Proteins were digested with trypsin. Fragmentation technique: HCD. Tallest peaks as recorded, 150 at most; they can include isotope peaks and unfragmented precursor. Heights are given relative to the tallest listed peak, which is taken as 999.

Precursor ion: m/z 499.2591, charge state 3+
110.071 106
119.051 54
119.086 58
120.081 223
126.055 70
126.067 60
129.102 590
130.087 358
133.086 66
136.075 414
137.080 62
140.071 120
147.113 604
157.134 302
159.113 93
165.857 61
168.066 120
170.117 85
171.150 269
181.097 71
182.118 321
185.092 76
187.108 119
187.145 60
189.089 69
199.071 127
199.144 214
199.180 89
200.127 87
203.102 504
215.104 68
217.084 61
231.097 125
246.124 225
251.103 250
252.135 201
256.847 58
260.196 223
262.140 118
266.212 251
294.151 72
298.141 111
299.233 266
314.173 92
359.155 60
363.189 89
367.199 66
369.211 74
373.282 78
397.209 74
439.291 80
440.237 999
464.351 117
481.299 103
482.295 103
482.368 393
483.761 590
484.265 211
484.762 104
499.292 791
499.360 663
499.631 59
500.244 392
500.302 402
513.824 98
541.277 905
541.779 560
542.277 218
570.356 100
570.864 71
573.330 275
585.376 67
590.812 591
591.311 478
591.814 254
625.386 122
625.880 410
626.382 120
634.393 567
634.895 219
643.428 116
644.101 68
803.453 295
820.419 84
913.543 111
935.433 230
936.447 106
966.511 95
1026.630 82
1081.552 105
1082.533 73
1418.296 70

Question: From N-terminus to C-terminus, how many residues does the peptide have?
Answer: It contains 12 residues.

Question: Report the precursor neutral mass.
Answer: 1494.755 Da, i.e. (m/z − 1.00728) × 3.

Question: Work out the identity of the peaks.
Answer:
129.102,y1-H2O
130.087,y1-NH3
136.075,immonium Y
137.080,immonium Y isotope
147.113,y1
187.145,y3++
189.089,a2
199.071,b2-H2O
217.084,b2
260.196,y2
298.141,b3-H2O
314.173,int VVD
373.282,y3
397.209,b4-H2O
483.761,y7++
484.265,y7++ isotope
484.762,y7++ 2nd isotope
541.277,y8++
541.779,y8++ isotope
542.277,y8++ 2nd isotope
590.812,y9++
591.311,y9++ isotope
591.814,y9++ 2nd isotope
643.428,y5
803.453,y6
966.511,y7
1081.552,y8

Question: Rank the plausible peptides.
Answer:
- ESVVDYC[+57.0215]NRLLK	very strong